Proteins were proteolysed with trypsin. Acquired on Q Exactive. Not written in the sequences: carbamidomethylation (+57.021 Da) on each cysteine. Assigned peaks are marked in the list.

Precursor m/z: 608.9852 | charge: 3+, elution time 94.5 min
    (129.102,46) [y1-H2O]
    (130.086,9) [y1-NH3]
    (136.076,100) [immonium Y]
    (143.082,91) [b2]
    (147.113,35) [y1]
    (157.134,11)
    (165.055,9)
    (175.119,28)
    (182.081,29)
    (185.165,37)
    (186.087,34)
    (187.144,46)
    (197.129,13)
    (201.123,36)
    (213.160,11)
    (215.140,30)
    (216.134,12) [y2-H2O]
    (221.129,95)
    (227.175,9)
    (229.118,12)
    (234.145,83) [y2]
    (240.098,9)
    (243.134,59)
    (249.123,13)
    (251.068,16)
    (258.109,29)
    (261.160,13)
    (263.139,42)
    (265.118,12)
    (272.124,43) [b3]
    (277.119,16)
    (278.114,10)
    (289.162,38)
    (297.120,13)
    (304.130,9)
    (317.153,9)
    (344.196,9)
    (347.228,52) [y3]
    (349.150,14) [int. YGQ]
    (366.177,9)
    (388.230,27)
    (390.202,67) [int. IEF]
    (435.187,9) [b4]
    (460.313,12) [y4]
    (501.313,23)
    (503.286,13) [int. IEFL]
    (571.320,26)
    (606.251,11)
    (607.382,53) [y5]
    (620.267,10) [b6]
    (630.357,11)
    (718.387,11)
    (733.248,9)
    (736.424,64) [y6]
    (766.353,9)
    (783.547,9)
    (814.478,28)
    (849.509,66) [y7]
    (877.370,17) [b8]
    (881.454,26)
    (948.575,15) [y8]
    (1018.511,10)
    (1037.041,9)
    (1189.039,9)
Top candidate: AAEYGQQEVIEFLISK [confident, 99%]
Modifications: none
Matched intensity: 47%
Bond coverage: 12 of 15
Measured neutral mass: 1823.934 Da
Peptide ends: one end was not made by the enzyme